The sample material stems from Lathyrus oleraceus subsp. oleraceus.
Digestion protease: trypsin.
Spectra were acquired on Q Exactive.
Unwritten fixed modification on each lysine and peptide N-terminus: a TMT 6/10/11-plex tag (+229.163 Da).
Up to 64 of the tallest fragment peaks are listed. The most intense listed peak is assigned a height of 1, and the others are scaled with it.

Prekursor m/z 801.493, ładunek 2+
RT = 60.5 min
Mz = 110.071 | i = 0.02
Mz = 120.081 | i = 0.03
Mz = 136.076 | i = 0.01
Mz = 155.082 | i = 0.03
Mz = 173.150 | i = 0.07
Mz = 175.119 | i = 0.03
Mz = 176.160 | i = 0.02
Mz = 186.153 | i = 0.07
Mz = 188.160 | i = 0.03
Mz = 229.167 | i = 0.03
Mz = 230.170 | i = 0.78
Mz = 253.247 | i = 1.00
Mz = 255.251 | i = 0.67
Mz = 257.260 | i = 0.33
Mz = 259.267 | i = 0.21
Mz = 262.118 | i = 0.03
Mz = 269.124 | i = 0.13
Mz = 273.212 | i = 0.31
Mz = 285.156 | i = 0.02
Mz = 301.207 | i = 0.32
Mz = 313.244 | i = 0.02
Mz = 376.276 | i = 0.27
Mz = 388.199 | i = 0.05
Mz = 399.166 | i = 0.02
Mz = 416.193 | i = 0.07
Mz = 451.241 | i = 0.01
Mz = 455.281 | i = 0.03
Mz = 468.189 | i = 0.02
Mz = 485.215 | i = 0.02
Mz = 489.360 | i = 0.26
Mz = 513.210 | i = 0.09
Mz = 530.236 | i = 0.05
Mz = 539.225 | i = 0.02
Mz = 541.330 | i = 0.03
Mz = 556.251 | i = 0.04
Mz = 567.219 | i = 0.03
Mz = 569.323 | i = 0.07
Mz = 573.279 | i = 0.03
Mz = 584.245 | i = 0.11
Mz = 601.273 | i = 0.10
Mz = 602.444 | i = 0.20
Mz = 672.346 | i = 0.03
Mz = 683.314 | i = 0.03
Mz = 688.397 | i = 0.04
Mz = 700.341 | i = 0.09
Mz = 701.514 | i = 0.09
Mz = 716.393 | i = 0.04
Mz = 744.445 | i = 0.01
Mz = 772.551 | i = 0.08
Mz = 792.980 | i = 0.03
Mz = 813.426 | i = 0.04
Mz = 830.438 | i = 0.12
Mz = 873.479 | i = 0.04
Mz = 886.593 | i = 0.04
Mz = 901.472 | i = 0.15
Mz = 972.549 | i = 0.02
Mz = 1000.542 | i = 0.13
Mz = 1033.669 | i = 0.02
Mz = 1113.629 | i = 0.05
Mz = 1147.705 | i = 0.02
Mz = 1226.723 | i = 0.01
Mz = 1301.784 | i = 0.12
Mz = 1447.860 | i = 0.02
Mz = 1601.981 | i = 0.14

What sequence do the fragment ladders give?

The 2+ precursor at m/z 801.493 corresponds to a neutral mass of 1600.971 Da.

Take water plus a proton (19.018) as the start and read the y series from the C-terminus:
y1 376.276: +357.258 = K(+229.16)
y2 489.360: +113.084 = L/I
y3 602.444: +113.084 = L/I
y4 701.514: +99.070 = V
y5 772.551: +71.037 = A
y6 886.593: +114.042 = N
y7 1033.669: +147.076 = F
y8 1147.705: +114.036 = N
y10 1301.784: +154.079 = tentatively G + P, order unknown
From the final y ion to the full peptide (MH+): 300.19 = A with the terminal +229.16

Take a proton (1.007) as the start and read the b series from the N-terminus:
b1 301.207: +300.200 = A with the terminal +229.16
b3 455.281: +154.074 = tentatively G + P, order unknown
b4 569.323: +114.042 = N
b5 716.393: +147.070 = F
b6 830.438: +114.045 = N
b7 901.472: +71.034 = A
b8 1000.542: +99.070 = V
b9 1113.629: +113.087 = L/I
Interval from the last b ion to the full peptide (MH+ less H2O): 470.34 = tentatively K(+229.16) + L/I, order unknown

From these steps alone: A<gap 154.074>NFNAVLLK. Mass does not tell L from I, so L stands for either.

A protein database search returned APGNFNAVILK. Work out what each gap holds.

PG weighs 154.074, for the gap of 154.074.
Total: 1600.971 Da calculated, 1600.971 Da from the precursor.

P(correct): 0.99
Fragment matches: immonium F at 120.08; intact tag at 230.17; internal-PGN at 269.12; a1 at 273.21; internal-NAV at 285.16; b1 at 301.21; y1 at 376.28; internal-PGNF at 416.19; b3 at 455.28; y2 at 489.36; internal-PGNFN at 530.24; a4 at 541.33; b4 at 569.32; internal-PGNFNA at 601.27; y3 at 602.44; a5 at 688.40; y4 at 701.51; b5 at 716.39; y5 at 772.55; p-NH3++ at 792.98; b6 at 830.44; a7 at 873.48; y6 at 886.59; b7 at 901.47; a8 at 972.55; b8 at 1000.54; y7 at 1033.67; b9 at 1113.63; y8 at 1147.71; y10 at 1301.78; p at 1601.98